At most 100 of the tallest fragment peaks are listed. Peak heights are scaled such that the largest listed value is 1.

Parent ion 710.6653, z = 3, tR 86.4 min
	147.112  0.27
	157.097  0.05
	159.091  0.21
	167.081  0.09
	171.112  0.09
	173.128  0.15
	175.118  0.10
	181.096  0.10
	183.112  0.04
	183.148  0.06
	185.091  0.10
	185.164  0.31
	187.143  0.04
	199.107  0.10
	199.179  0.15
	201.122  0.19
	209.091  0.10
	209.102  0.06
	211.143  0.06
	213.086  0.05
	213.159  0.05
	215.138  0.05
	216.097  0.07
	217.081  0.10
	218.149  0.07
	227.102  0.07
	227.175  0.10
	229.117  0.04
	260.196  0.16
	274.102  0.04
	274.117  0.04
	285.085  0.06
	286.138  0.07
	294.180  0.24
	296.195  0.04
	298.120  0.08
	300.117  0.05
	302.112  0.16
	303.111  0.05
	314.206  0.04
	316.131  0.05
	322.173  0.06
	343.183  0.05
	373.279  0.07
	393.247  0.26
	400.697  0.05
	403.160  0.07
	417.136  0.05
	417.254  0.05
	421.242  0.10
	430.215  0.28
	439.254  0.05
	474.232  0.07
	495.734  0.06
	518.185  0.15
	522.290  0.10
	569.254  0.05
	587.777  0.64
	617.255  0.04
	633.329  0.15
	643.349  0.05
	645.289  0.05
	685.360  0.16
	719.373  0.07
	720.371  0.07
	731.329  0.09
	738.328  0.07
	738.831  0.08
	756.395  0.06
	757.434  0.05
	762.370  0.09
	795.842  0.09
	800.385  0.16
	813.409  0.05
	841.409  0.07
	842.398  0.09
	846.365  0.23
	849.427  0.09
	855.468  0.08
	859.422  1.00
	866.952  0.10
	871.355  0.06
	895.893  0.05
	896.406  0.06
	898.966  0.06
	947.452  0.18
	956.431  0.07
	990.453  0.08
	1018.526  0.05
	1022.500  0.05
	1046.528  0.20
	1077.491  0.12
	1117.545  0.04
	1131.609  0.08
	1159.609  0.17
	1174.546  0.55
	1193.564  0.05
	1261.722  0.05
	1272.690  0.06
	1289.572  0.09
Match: EPLVTDWDPSMPESERNK
Assignment confidence: almost certain, 99%
Alternative assignments: -
Modified residues: none; Precursor error: +0.3 ppm; Intensity explained: 63%; Backbone bonds with an ion: 14 of 17; Neutral mass: 2128.974 Da; Residues whose order the peaks leave open: E1-P2, S14-E15, R16-N17
Assignments:
- 147.112: y1
- 417.254: y3
- 633.329: y5
- 762.370: y6
- 859.422: y7
- 430.215: y7(2+)
- 990.453: y8
- 495.734: y8(2+)
- 1077.491: y9
- 1174.546: y10
- 587.777: y10(2+)
- 1289.572: y11
- 645.289: y11(2+)
- 738.328: y12(2+)
- 795.842: y13(2+)
- 846.365: y14(2+)
- 895.893: y15(2+)
- 227.102: b2
- 439.254: b4
- 841.409: b7
- 956.431: b8
- 842.398: y7-NH3
- 209.091: b2-H2O
- 322.173: b3-H2O
- 421.242: b4-H2O
- 522.290: b5-H2O
- 199.107: a2
- 813.409: a7
- 157.097: PS-CO internal
- 167.081: PS-H2O internal
- 173.128: VT-CO internal
- 183.112: VT-H2O internal
- 183.148: PL-CO internal
- 185.091: PS internal
- 185.164: LV-CO internal
- 201.122: VT internal
- 211.143: PL internal
- 213.086: DP internal
- 213.159: LV internal
- 217.081: TD internal
- 274.117: DW-CO internal
- 296.195: LVT-H2O internal
- 298.120: PSM-H2O internal
- 300.117: DPS internal
- 302.112: DW internal
- 314.206: LVT internal
- 316.131: PSM internal
- 403.160: TDW internal
- 417.136: DWD internal
- 518.185: TDWD internal
- 159.091: immonium W
- 738.831: y12(2+) M+1
Looks chimeric with: AAC[Carbamidomethyl]PELDNPPLVVAPNQQAK (3+), giving y2 218.149, b3 303.111, y6 685.360, y7 756.395, y8 855.468, b8 871.355, y12 1261.722

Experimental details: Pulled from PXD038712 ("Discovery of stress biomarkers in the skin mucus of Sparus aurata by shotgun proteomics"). The sample is from Sparus aurata. Enzymatic digestion was performed using trypsin. Source instrument: Q Exactive.